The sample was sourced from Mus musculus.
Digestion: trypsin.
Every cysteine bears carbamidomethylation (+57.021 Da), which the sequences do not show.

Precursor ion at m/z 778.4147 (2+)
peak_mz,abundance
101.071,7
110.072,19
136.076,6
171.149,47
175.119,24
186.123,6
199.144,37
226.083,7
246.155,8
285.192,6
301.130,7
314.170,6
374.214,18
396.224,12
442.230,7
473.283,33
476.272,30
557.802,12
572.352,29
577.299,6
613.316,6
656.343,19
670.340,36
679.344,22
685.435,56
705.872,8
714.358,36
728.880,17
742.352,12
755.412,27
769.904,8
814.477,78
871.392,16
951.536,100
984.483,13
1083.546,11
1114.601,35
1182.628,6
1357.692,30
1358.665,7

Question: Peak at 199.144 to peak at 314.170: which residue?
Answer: Gap: 115.026 | Match: serine (S) with formylation | Residue mass: 115.027

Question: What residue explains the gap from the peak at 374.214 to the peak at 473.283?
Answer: Here the gap is 99.069, a match for valine (V) with its residue mass of 99.068.

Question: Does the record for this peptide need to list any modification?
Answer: The answer is yes: formylation on S3.

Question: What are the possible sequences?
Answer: VVS(+27.99)QYHELVVQAR - fairly high, 90%

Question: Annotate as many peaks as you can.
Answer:
101.071,imm. Q
110.072,imm. H
136.076,imm. Y
171.149,a(2)
175.119,y(1)
199.144,b(2)
246.155,y(2)
301.130,internal YH
314.170,b(3)
374.214,y(3)
442.230,b(4)
473.283,y(4)
476.272,y(8)++
557.802,y(9)++
572.352,y(5)
613.316,y(10)-NH3++
670.340,y(11)-H2O++
679.344,y(11)++
685.435,y(6)
714.358,a(6)
728.880,y(12)++
742.352,b(6)
769.904,precursor-NH3++
814.477,y(7)
871.392,b(7)
951.536,y(8)
984.483,b(8)
1083.546,b(9)
1114.601,y(9)
1357.692,y(11)

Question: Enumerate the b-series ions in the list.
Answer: b2, b3, b4, b6, b7, b8 and b9.

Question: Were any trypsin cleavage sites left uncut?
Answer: There are none.